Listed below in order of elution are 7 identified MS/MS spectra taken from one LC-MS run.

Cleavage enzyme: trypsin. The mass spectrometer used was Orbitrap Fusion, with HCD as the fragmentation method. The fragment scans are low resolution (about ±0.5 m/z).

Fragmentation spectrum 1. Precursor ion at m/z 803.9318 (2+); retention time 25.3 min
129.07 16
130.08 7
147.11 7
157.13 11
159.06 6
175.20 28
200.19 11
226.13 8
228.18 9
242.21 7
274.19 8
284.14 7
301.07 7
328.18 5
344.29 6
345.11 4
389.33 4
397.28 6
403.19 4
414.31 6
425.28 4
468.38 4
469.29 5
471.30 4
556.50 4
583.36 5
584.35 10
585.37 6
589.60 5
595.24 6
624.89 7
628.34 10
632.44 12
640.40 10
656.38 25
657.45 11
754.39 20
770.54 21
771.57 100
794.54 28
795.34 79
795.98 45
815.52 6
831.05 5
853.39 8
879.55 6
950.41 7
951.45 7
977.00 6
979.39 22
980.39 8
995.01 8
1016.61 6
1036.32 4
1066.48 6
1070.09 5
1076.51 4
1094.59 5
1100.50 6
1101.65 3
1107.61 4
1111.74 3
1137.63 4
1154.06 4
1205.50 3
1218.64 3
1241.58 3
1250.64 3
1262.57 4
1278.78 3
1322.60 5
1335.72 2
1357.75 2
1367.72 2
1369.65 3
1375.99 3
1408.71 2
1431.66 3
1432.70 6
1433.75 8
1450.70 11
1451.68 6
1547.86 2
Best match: RQGQAVNPQPWLGR - 99%
Modified residues: none
Monoisotopic mass: 1605.8488 Da
Measured neutral mass: 1605.849 Da
Peak labels:
m/z 795.34: precursor-H2O²⁺
m/z 175.20: y1
m/z 979.39: b9
m/z 754.39: b7
m/z 129.07: a1
m/z 157.13: y1-H2O
m/z 1450.70: y13
m/z 628.34: y5
m/z 640.40: b6
m/z 853.39: y7
m/z 980.39: b9 M+1
m/z 1433.75: y13-NH3
m/z 950.41: y8-NH3
m/z 1451.68: y13 M+1
m/z 159.06: Imm-W
m/z 1432.70: b13
m/z 1066.48: y9
m/z 1322.60: y12
m/z 328.18: y3-NH3
m/z 1076.51: b10
m/z 1137.63: y10
m/z 1262.57: b11
m/z 1357.75: b12-H2O

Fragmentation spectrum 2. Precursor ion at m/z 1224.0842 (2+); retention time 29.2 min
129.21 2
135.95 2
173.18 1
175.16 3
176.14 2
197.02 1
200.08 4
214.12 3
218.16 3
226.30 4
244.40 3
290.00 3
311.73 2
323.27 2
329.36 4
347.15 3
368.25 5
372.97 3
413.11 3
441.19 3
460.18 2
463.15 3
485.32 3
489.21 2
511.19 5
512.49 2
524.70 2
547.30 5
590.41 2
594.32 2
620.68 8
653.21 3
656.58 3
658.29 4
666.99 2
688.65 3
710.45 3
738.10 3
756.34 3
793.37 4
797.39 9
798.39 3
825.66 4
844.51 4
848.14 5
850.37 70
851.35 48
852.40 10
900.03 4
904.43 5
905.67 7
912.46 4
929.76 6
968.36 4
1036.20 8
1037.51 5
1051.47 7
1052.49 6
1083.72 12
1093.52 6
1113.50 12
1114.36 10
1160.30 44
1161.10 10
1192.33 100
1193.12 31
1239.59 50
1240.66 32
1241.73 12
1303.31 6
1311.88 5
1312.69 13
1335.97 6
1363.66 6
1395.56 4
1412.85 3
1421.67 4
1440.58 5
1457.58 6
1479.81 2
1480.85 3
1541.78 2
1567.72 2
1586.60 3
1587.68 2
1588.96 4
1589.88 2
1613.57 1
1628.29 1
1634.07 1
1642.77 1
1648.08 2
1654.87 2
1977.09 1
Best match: GRPVTM(ox)YM(ox)PKDQVDSYSLEAK - 90%
Modified residues: oxidation on M6 and oxidation on M8
Monoisotopic mass: 2446.1508 Da
Taxon: Mus musculus
Measured neutral mass: 2446.154 Da
Peak labels:
m/z 797.39: y7
m/z 1037.51: a9
m/z 511.19: b5
m/z 547.30: y5
m/z 793.37: a7
m/z 968.36: b8
m/z 658.29: b6
m/z 912.46: y8
m/z 200.08: y2-H2O
m/z 347.15: y3
m/z 798.39: y7 M+1
m/z 218.16: y2
m/z 214.12: b2
m/z 710.45: y6
m/z 1479.81: y13
m/z 460.18: y4
m/z 129.21: y1-H2O
m/z 135.95: Imm-Y
m/z 197.02: b2-NH3

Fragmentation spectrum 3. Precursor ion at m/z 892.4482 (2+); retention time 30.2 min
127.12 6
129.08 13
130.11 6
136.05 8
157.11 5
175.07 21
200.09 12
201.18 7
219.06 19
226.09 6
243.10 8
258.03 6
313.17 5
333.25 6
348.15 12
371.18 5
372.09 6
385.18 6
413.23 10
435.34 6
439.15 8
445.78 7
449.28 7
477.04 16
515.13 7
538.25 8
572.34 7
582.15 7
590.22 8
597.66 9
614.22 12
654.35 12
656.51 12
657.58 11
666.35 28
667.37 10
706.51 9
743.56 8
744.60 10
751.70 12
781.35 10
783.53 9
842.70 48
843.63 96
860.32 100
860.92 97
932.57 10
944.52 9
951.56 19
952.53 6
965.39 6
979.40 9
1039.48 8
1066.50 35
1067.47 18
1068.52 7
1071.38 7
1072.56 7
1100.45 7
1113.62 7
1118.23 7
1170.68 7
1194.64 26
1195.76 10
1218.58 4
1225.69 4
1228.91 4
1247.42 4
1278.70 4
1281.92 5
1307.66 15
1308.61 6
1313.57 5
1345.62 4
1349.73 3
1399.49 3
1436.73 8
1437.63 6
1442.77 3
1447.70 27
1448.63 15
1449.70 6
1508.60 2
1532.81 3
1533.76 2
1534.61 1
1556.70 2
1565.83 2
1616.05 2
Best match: M(ox)ASELLDVQDKVYTR - 85%; alternatively something else - 15%
Modified residues: oxidation on M1
Monoisotopic mass: 1782.8822 Da
Measured neutral mass: 1782.882 Da
Peak labels:
m/z 666.35: y5
m/z 175.07: y1
m/z 219.06: b2
m/z 781.35: y6
m/z 667.37: y5 M+1
m/z 783.53: y13²⁺
m/z 538.25: y4
m/z 136.05: Imm-Y
m/z 439.15: y3
m/z 1100.45: b10-H2O
m/z 258.03: y2-H2O
m/z 157.11: y1-H2O
m/z 1345.62: b12
m/z 1349.73: y11
m/z 1565.83: y13
m/z 1508.60: b13

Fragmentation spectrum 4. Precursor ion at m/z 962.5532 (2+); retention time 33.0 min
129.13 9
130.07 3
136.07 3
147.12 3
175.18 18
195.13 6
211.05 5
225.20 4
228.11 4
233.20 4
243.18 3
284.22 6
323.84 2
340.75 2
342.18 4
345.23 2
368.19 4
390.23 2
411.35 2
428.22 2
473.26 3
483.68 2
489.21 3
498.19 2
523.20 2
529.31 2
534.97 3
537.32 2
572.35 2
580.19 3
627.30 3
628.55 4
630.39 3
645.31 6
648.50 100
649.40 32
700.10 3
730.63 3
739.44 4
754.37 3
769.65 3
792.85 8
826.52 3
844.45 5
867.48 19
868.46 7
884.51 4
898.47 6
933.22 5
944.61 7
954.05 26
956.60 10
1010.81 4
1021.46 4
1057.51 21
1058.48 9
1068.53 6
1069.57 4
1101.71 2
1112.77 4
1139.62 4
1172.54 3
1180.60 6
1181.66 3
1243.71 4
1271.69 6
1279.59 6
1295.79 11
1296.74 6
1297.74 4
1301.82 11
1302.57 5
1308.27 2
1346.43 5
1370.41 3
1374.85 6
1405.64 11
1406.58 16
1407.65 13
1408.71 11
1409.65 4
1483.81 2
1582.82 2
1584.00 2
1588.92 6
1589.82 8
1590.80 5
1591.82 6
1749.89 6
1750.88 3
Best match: ANRVLVVDVSPETQLKR - 99%
Modified residues: none
Monoisotopic mass: 1923.0902 Da
Measured neutral mass: 1923.092 Da
Peak labels:
m/z 1057.51: y9
m/z 867.48: b8
m/z 175.18: y1
m/z 1058.48: y9 M+1
m/z 868.46: b8 M+1
m/z 1749.89: b16
m/z 1271.69: y11
m/z 645.31: y5
m/z 1279.59: b12
m/z 342.18: b3
m/z 1750.88: b16 M+1
m/z 1172.54: y10
m/z 1483.81: y13
m/z 1582.82: y14
m/z 537.32: b5-NH3
m/z 1584.00: y14 M+1

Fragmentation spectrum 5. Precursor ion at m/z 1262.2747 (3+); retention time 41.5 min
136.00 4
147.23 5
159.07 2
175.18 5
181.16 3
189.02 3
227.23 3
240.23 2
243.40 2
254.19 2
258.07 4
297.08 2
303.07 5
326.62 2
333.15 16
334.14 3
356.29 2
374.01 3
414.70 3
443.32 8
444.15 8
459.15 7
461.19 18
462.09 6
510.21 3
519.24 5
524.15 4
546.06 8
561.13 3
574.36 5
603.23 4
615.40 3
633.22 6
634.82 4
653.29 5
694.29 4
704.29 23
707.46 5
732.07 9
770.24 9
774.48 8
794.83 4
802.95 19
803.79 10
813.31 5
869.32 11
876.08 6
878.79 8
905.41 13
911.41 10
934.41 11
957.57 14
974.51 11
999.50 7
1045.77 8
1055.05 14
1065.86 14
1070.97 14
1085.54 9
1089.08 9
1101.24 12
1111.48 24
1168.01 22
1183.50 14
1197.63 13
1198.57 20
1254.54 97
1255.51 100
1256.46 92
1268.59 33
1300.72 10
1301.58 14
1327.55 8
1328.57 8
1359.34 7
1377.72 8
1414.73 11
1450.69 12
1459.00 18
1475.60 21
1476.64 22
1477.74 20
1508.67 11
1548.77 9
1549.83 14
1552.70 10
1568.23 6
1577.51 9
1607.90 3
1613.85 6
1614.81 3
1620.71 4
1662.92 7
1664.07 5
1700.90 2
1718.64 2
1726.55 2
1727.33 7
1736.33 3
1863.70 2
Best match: YSAHSSHVTNVSFTHNDSHLISTGGKDMSIIQWK - 99%
Modified residues: none
Monoisotopic mass: 3783.8064 Da
Taxon: Mus musculus
Measured neutral mass: 3783.802 Da
Peak labels:
m/z 1111.48: b20²⁺
m/z 1168.01: b21²⁺
m/z 1459.00: y26²⁺
m/z 461.19: y3
m/z 333.15: y2
m/z 1301.58: y23²⁺
m/z 1055.05: b19²⁺
m/z 1549.83: b29²⁺
m/z 1065.86: y19²⁺
m/z 1183.50: b11
m/z 905.41: y7
m/z 1450.69: y13
m/z 869.32: b8
m/z 1508.67: y27²⁺
m/z 934.41: b17-NH3²⁺ or b17-H2O²⁺
m/z 770.24: b7
m/z 443.32: y3-H2O
m/z 774.48: y6
m/z 546.06: b5
m/z 459.15: b4
m/z 1662.92: b31²⁺
m/z 633.22: b6
m/z 462.09: y3 M+1
m/z 147.23: y1
m/z 574.36: y4
m/z 603.23: y10²⁺
m/z 159.07: Imm-W

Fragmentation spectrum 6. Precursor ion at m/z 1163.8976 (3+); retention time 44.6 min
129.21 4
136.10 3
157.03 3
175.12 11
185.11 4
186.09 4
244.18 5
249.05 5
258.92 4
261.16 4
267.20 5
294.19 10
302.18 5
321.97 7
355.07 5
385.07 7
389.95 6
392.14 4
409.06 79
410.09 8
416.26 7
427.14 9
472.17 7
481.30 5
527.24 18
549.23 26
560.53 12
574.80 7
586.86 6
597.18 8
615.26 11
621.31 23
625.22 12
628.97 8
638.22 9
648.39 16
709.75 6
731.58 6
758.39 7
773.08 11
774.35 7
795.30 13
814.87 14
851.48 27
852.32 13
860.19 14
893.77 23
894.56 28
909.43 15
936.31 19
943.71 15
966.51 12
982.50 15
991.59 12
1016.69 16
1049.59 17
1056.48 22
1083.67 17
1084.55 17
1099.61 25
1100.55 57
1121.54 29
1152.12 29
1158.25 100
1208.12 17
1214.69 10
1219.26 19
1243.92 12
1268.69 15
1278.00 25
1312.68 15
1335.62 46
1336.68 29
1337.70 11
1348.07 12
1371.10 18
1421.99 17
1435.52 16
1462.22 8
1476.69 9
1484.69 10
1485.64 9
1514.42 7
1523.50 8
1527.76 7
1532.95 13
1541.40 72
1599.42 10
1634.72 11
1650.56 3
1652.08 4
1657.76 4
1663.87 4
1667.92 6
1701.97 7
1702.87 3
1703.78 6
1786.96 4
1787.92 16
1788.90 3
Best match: RHDPDEADRALQSHLNSVSATWHAFGQTTNK - 99%
Modified residues: none
Monoisotopic mass: 3488.6570 Da
Measured neutral mass: 3488.671 Da
Peak labels:
m/z 1158.25: precursor-H2O³⁺
m/z 409.06: b3
m/z 1541.40: y28²⁺
m/z 1100.55: b20²⁺
m/z 1335.62: y24²⁺
m/z 1278.00: y23²⁺
m/z 621.31: b5
m/z 936.31: b8
m/z 1371.10: y25²⁺
m/z 1421.99: b25²⁺
m/z 1435.52: y26²⁺
m/z 648.39: y6
m/z 1268.69: y23-H2O²⁺
m/z 1312.68: b23²⁺
m/z 814.87: b14²⁺
m/z 795.30: y7
m/z 1348.07: b24²⁺
m/z 1243.92: b22²⁺
m/z 1634.72: y15
m/z 294.19: b2
m/z 410.09: b3 M+1
m/z 1514.42: b27²⁺
m/z 774.35: y14²⁺
m/z 244.18: y2-NH3
m/z 392.14: b3-NH3
m/z 261.16: y2

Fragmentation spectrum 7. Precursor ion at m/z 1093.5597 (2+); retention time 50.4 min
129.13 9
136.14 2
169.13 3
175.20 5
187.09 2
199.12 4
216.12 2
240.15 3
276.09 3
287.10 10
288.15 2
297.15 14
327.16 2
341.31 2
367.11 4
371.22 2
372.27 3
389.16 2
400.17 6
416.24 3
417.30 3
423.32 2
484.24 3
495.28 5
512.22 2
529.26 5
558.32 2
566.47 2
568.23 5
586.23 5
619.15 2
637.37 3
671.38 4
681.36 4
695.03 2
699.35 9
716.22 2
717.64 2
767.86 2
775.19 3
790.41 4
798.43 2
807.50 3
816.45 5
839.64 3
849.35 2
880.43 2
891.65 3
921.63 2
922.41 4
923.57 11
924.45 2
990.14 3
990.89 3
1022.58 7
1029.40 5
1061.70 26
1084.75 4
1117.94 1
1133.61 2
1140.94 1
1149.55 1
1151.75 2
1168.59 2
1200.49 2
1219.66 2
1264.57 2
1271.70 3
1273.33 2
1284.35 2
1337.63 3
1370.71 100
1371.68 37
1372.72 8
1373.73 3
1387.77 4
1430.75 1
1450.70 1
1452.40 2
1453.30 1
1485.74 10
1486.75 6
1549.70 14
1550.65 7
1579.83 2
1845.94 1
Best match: AAPTPAKPM(ox)GPNDYMVIGLAR - 90%; alternatively AAPTPAKPMGPNDYM(ox)VIGLAR - 10%
The peaks do not settle the modification site.
Modified residues: oxidation on M9
Monoisotopic mass: 2185.1024 Da
Measured neutral mass: 2185.105 Da
Peak labels (first sequence):
m/z 1549.70: y14
m/z 923.57: y17²⁺
m/z 1022.58: y19²⁺
m/z 1550.65: y14 M+1
m/z 175.20: y1
m/z 529.26: y5
m/z 922.41: y8
m/z 416.24: y4
m/z 839.64: y15²⁺
m/z 240.15: b3
m/z 637.37: b7
m/z 512.22: y5-NH3
m/z 1264.57: b13
m/z 1149.55: b12